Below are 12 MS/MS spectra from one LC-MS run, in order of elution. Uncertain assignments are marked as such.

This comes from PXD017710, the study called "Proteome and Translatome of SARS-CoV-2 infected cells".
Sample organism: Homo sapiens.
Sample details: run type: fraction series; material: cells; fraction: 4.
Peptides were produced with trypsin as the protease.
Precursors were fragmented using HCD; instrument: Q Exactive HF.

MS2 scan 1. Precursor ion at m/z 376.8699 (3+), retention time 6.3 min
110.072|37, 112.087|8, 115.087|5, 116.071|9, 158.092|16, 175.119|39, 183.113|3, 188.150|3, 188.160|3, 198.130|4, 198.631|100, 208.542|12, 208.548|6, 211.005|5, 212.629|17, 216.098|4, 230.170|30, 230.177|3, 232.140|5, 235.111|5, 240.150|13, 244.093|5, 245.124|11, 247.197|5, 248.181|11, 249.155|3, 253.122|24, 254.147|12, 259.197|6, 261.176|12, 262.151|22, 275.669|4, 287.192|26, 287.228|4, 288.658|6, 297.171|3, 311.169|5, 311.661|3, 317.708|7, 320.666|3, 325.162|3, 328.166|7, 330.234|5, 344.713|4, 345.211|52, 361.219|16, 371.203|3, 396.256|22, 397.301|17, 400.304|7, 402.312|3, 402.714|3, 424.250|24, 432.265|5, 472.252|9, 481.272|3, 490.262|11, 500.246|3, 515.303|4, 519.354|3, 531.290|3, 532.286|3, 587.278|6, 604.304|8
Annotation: 175.119 y1 +R | 262.151 y2 +S | 361.219 y3 +V | 490.262 y4 +Q(+0.98) | 604.304 y5 +N | 287.192 b1 +(+229.16)-G | 424.250 b2 +H | 212.629 b2 2+ | 158.092 y1-NH3 | 245.124 y2-NH3 | 472.252 y4-H2O | 587.278 y5-NH3 | 254.147 b3-H2O 2+ | 311.169 b4-H2O 2+ | 311.661 b4-NH3 2+ | 259.197 a1 | 396.256 a2 | 216.098 internal-TN | 244.093 internal-NQ(+0.98) | 110.072 immonium H | 112.087 immonium R-NH3 | 230.170 whole tag
Putative peptide: (+229.16)-GHTNQ(+0.98)VSR
Estimated probability: 85%
Competing matches: (+229.16)-GHTN(+0.98)QVSR (15%)
The fragments leave the site open.

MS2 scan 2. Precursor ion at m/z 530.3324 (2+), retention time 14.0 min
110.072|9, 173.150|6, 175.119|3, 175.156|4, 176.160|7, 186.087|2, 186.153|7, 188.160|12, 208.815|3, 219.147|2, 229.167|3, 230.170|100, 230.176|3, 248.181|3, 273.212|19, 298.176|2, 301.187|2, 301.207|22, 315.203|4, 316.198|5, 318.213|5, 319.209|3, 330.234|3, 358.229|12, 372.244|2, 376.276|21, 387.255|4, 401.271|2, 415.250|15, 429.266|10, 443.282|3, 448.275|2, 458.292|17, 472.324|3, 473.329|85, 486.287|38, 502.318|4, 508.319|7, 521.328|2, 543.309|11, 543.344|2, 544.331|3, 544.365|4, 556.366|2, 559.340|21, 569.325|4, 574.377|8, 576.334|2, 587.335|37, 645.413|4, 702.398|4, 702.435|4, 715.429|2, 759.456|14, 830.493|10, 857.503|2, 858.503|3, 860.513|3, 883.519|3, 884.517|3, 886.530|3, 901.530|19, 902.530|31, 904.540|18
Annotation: 376.276 y1 +K(+229.16) | 473.329 y2 +P | 574.377 y3 +T | 645.413 y4 +A | 702.435 y5 +G | 759.456 y6 +G | 301.207 b1 +(+229.16)-A | 358.229 b2 +G | 415.250 b3 +G | 486.287 b4 +A | 587.335 b5 +T | 556.366 y3-H2O | 569.325 b5-H2O | 273.212 a1 | 330.234 a2 | 387.255 a3 | 458.292 a4 | 559.340 a5 | 521.328 prec-H2O 2+ | 186.087 internal-GGA | 230.170 whole tag
Putative peptide: (+229.16)-AGGATPK(+229.16)
Estimated probability: 99%
Competing matches: none in contention

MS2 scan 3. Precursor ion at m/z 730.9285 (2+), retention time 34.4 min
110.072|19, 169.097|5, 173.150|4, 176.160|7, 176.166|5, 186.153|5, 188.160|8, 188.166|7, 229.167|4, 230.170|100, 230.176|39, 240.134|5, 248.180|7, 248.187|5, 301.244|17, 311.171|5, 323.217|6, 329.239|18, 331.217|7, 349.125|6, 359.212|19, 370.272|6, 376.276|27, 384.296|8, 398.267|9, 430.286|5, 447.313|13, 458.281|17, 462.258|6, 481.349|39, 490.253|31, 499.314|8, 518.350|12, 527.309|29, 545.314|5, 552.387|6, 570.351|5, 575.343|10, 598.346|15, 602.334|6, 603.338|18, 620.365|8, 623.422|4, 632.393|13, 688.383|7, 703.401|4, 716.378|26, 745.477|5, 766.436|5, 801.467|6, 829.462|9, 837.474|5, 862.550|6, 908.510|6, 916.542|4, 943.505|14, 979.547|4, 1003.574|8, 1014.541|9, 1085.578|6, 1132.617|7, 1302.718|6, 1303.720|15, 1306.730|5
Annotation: 376.276 y1 +K(+229.16) | 447.313 y2 +A | 518.350 y3 +A | 632.393 y4 +N | 745.477 y5 +I | 916.542 y7 +GN | 1003.574 y8 +S | 1132.617 y9 +Q(+0.98) | 329.239 b1 +(+229.16)-V | 458.281 b2 +Q(+0.98) | 545.314 b3 +S | 602.334 b4 +G | 716.378 b5 +N | 829.462 b6 +I | 943.505 b7 +N | 1014.541 b8 +A | 1085.578 b9 +A | 301.244 a1 | 430.286 a2 | 688.383 a5 | 801.467 a6 | 230.170 whole tag
Putative peptide: (+229.16)-VQ(+0.98)SGNINAAK(+229.16)
Estimated probability: 99%
Competing matches: none in contention

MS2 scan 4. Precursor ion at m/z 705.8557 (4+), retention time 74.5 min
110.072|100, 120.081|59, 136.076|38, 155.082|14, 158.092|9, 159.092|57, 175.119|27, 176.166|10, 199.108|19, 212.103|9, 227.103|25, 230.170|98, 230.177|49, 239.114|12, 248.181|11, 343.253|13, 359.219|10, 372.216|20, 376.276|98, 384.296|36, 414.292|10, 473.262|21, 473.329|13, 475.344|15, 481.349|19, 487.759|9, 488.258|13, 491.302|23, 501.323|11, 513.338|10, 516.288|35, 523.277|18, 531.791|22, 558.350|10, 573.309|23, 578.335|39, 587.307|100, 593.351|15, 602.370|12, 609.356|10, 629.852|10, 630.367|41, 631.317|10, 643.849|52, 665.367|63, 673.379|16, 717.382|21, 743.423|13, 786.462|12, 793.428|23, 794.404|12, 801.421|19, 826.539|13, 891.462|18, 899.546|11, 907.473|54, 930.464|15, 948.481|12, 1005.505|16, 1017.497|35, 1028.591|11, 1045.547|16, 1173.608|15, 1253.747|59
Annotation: 175.119 y1 +R | 516.288 y4 +LNN | 631.317 y5 +D | 801.421 y7 +GI | 930.464 y8 +E | 1017.497 y9 +S | 743.423 b4 | 372.216 b4 2+ | 487.759 b7 2+ +SGS | 1045.547 b8 +A | 523.277 b8 2+ | 1173.608 b9 +Q | 587.307 b9 2+ | 643.849 b10 2+ +L | 717.382 b11 2+ +F | 158.092 y1-NH3 | 481.349 b2-H2O | 110.072 immonium H | 120.081 immonium F | 230.170 whole tag | 488.258 b7 2+ M+1
Putative peptide: (+229.16)-RLEDSGSAQLFMTHSEGIDLNNR picked at isotope +1
Estimated probability: 98%
Competing matches: none in contention

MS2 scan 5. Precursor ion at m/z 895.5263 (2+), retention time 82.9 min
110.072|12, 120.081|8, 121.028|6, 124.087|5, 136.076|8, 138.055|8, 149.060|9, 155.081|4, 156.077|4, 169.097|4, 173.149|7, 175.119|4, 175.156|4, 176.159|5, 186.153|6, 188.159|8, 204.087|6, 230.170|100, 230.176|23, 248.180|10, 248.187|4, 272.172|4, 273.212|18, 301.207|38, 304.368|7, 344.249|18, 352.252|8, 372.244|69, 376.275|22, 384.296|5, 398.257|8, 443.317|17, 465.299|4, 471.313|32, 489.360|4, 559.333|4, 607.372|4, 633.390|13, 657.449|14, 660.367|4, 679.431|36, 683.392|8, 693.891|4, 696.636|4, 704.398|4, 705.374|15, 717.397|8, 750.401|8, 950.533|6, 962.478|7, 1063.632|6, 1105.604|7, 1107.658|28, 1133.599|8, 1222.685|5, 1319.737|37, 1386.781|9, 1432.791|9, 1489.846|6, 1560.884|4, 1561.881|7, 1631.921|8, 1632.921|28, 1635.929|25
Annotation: 376.275 y1 +K(+229.16) | 489.360 y2 +L | 657.449 y4 +PA | 1107.658 y8 | 1222.685 y9 +D | 1319.737 y10 +P | 660.367 y10 2+ | 1489.846 y12 +AV | 301.207 b1 +(+229.16)-A | 372.244 b2 +A | 471.313 b3 +V | 683.392 b5 +PD | 1133.599 b9 | 273.212 a1 | 344.249 a2 | 443.317 a3 | 1105.604 a9 | 230.170 whole tag
Putative peptide: (+229.16)-AAVPDTVVEPALK(+229.16) and a sodium ion in place of a proton (+21.982 Da), position not fixed by the fragments
Estimated probability: 90%
Competing matches: none in contention

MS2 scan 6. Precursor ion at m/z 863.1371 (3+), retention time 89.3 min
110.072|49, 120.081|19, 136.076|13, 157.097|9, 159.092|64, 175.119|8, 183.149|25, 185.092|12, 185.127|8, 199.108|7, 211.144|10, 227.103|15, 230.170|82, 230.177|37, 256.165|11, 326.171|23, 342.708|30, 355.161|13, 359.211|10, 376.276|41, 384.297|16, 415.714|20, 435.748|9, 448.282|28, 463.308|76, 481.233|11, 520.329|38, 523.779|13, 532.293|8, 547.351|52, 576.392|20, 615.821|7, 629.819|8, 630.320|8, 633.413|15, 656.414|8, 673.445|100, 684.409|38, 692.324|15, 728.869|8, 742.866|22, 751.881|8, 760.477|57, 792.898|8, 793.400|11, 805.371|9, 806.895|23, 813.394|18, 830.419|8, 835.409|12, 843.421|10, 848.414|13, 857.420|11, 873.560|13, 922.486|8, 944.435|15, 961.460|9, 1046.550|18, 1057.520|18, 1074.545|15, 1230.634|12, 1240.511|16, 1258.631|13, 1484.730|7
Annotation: 376.276 y1 +K(+229.16) | 463.308 y2 +S | 576.392 y3 +L | 673.445 y4 +P | 760.477 y5 +S | 873.560 y6 +L | 359.211 b1 +(+229.16)-E | 830.419 b5 | 415.714 b5 2+ | 961.460 b6 +M | 481.233 b6 2+ | 1074.545 b7 +L | 1258.631 b9 +PS | 629.819 b9 2+ | 1484.730 b11 +PE | 742.866 b11 2+ | 806.895 b12 2+ +Q | 857.420 b13 2+ +T | 656.414 y4-NH3 | 813.394 b5-NH3 | 944.435 b6-NH3 | 1057.520 b7-NH3 | 848.414 b13-H2O 2+ | 1046.550 a7 | 1230.634 a9 | 355.161 internal-PEQ | 230.170 whole tag | 630.320 b9 2+ M+1
Putative peptide: (+229.16)-EAERDMLPSPEQTLSPLSK(+229.16) picked at isotope +1
Estimated probability: 99%
Competing matches: none in contention

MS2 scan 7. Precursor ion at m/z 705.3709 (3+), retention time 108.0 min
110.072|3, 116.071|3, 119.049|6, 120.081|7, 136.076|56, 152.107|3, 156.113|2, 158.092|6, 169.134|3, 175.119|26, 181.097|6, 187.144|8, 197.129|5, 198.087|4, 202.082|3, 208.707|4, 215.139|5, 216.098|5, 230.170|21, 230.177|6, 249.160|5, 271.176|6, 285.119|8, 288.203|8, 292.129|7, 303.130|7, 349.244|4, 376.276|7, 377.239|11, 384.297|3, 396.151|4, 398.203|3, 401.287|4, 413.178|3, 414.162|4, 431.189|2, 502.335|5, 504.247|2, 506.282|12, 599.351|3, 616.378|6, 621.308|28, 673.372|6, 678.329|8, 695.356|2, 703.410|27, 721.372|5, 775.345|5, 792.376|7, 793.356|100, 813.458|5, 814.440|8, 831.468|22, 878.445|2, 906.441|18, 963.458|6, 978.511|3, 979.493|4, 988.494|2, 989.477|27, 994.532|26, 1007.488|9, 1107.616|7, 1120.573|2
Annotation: 175.119 y1 +R | 288.203 y2 +L | 401.287 y3 +I | 502.335 y4 +T | 616.378 y5 +N | 703.410 y6 +S | 831.468 y7 +Q | 994.532 y8 +Y | 1107.616 y9 +L | 377.239 b1 +(+229.16)-F | 506.282 b2 +Q(+0.98) | 621.308 b3 +D | 678.329 b4 +G | 793.356 b5 +D | 906.441 b6 +L | 1007.488 b7 +T | 1120.573 b8 +L | 158.092 y1-NH3 | 271.176 y2-NH3 | 599.351 y5-NH3 | 813.458 y7-H2O | 814.440 y7-NH3 | 775.345 b5-H2O | 989.477 b7-H2O | 349.244 a1 | 878.445 a6 | 979.493 a7 | 187.144 internal-LT-CO | 197.129 internal-LT-H2O | 198.087 internal-QS-H2O | 202.082 internal-SN | 215.139 internal-LT | 216.098 internal-QS | 285.119 internal-SNT-H2O | 292.129 internal-YQ | 303.130 internal-SNT | 431.189 internal-QSNT | 120.081 immonium F | 136.076 immonium Y | 230.170 whole tag
Putative peptide: (+229.16)-FQ(+0.98)DGDLTLYQSNTILR
Estimated probability: 99%
Competing matches: none in contention

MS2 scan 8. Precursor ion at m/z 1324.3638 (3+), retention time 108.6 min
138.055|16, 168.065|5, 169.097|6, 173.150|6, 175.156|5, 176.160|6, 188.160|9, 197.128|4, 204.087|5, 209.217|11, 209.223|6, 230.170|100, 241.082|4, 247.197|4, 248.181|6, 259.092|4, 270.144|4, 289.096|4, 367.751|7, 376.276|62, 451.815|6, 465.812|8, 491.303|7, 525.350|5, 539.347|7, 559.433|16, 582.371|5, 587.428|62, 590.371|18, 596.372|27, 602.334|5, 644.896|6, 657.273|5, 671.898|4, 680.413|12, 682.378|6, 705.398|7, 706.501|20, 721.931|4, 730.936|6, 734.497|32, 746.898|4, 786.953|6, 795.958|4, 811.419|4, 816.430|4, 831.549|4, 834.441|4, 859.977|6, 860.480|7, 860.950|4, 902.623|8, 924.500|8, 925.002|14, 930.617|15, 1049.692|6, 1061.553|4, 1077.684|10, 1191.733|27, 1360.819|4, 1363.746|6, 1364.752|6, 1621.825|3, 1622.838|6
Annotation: 376.276 y1 +K(+229.16) | 491.303 y2 +D | 590.371 y3 +V | 705.398 y4 +D | 834.441 y5 +E | 1363.746 y8 +GDK(+229.16) | 682.378 y8 2+ | 746.898 y9 2+ +E | 1621.825 y10 +E | 811.419 y10 2+ | 860.950 y11 2+ +V | 587.428 b1 +(+229.16)-K(+229.16) | 734.497 b2 +F | 367.751 b2 2+ | 831.549 b3 +P | 930.617 b4 +V | 465.812 b4 2+ | 1077.684 b5 +F | 539.347 b5 2+ | 1191.733 b6 +N | 596.372 b6 2+ | 644.896 b7 2+ +P | 680.413 b8 2+ +A | 730.936 b9 2+ +T | 859.977 b11 2+ +EE | 924.500 b12 2+ +E | 816.430 y5-H2O | 671.898 b8-NH3 2+ | 721.931 b9-H2O 2+ | 559.433 a1 | 706.501 a2 | 902.623 a4 | 1049.692 a5 | 169.097 internal-PA | 197.128 internal-PV | 241.082 internal-EE-H2O | 259.092 internal-EE | 270.144 internal-PAT | 289.096 internal-C(+57.02)Q | 602.334 internal-DK(+229.16)E | 657.273 internal-PATEEE | 230.170 whole tag | 860.480 b11 2+ M+1 | 925.002 b12 2+ M+1 | 1364.752 y8 M+1 | 1622.838 y10 M+1
Putative peptide: (+229.16)-K(+229.16)FPVFNPATEEELC(+57.02)QVEEGDK(+229.16)EDVDK(+229.16) picked at isotope +2
Estimated probability: 99%
Competing matches: none in contention

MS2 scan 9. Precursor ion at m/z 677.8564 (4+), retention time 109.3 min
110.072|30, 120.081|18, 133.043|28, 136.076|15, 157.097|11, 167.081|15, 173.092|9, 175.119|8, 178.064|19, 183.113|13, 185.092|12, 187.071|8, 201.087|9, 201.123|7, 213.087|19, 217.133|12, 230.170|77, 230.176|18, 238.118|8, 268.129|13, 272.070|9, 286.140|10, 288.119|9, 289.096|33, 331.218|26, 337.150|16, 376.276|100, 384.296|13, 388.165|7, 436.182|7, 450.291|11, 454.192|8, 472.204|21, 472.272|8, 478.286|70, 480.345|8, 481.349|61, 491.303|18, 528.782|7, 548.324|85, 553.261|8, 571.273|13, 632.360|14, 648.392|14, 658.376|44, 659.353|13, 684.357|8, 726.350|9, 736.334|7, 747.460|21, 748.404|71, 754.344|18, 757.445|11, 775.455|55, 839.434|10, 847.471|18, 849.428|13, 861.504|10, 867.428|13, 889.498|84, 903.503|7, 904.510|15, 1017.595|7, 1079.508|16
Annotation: 376.276 y1 +K(+229.16) | 491.303 y2 +D | 548.324 y3 +G | 748.404 y5 +AE | 847.471 y6 +V | 331.218 b1 +(+229.16)-T | 478.286 b2 +F | 775.455 b5 +PTV | 889.498 b6 +N | 659.353 y4-H2O | 658.376 b4-H2O | 757.445 b5-H2O | 450.291 a2 | 747.460 a5 | 861.504 a6 | 157.097 internal-PS-CO | 167.081 internal-PS-H2O | 173.092 internal-AE-CO | 183.113 internal-TV-H2O | 185.092 internal-PS | 187.071 internal-GE | 201.087 internal-AE | 201.123 internal-TV | 268.129 internal-PST-H2O | 286.140 internal-PST | 288.119 internal-TGE | 289.096 internal-C(+57.02)Q | 388.165 internal-C(+57.02)QV | 472.204 internal-PSTGE | 571.273 internal-PSTGEV | 120.081 immonium F | 133.043 immonium C(cam) | 230.170 whole tag
Putative peptide: (+229.16)-TFPTVNPSTGEVIC(+57.02)QVAEGDK(+229.16) picked at isotope +1
Estimated probability: 90%
Competing matches: none in contention

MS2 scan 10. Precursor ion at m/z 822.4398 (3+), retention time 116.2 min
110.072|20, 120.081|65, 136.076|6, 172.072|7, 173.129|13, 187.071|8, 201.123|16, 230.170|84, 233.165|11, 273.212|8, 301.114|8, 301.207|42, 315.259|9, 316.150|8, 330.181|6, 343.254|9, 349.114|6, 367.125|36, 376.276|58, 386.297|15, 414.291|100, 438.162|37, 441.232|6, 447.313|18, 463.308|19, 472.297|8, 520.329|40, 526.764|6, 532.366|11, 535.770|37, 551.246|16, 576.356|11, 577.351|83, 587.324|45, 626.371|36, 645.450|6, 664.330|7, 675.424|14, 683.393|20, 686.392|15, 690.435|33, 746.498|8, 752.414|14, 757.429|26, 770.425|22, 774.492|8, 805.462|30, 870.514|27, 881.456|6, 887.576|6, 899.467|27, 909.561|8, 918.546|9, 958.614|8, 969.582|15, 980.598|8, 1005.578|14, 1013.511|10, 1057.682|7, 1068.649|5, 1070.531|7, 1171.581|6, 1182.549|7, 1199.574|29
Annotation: 376.276 y1 +K(+229.16) | 463.308 y2 +S | 520.329 y3 +G | 577.351 y4 +G | 690.435 y5 +L | 805.462 y6 +D | 918.546 y7 +L | 1005.578 y8 +S | 301.207 b1 +(+229.16)-A | 414.291 b2 +I | 626.371 b4 +PD | 683.393 b5 +G | 770.425 b6 +S | 899.467 b7 +E | 1013.511 b8 +N | 1070.531 b9 +G | 1199.574 b10 +E | 752.414 b6-H2O | 881.456 b7-H2O | 1182.549 b10-NH3 | 273.212 a1 | 386.297 a2 | 1171.581 a10 | 172.072 internal-NG | 173.129 internal-LS-CO | 187.071 internal-GE | 201.123 internal-LS | 301.114 internal-ENG | 316.150 internal-SLD | 120.081 immonium F | 230.170 whole tag
Putative peptide: (+229.16)-AIPDGSENGEFLSLDLGGSK(+229.16) picked at isotope +1
Estimated probability: 99%
Competing matches: none in contention

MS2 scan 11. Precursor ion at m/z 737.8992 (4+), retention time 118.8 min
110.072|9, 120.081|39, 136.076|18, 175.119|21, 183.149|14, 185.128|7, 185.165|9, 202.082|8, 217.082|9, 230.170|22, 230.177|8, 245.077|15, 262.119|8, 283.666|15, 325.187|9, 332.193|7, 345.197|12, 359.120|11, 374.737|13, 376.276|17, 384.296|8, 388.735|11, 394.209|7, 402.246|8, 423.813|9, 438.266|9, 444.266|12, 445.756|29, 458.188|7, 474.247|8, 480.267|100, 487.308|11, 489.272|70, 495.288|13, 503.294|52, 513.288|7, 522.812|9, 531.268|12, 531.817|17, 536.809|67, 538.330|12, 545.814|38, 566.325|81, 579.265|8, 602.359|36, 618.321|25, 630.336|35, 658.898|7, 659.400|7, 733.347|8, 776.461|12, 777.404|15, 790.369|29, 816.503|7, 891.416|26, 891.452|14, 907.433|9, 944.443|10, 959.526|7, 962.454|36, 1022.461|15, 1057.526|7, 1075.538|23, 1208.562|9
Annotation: 175.119 y1 +R | 489.272 y5 2+ | 545.814 y6 2+ +I | 602.359 y7 2+ +L | 345.197 b1 +(+229.16)-D | 444.266 b2 +V | 959.526 y5-H2O | 480.267 y5-H2O 2+ | 536.809 y6-H2O 2+ | 230.170 whole tag
Putative peptide: (+229.16)-DVLPGTC(+57.02)VWSIASELIEK(+229.16)RC(+57.02)R picked at isotope +1
Estimated probability: 55%
Competing matches: none of these (45%)

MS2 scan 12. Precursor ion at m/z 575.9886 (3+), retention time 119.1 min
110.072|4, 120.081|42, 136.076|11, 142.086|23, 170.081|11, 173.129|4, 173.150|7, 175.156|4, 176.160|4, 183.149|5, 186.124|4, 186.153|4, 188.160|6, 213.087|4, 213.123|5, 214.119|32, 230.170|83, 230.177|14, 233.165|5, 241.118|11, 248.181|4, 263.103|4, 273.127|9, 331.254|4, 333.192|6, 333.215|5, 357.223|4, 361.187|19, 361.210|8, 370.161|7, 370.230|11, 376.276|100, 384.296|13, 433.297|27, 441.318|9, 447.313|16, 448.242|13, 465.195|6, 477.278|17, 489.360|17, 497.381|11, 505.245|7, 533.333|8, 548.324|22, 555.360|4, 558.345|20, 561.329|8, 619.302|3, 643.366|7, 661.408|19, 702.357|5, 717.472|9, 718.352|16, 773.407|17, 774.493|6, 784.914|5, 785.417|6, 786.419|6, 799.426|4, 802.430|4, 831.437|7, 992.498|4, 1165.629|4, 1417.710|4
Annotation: 376.276 y1 +K(+229.16) | 489.360 y2 +L | 370.230 y4 2+ +LD(+21.98) | 477.278 y6 2+ +VD | 1165.629 y8 +PD | 361.210 b1 +(+229.16)-M | 448.242 b2 +S | 561.329 b3 +L | 773.407 b5 +PD | 333.215 a1 | 533.333 a3 | 465.195 internal-VDLD(+21.98) | 230.170 whole tag
Putative peptide: (+229.16)-MSLPDVDLDLK(+229.16) with a sodium ion in place of a proton (+21.982 Da); the site is not settled
Estimated probability: 90%
Competing matches: none in contention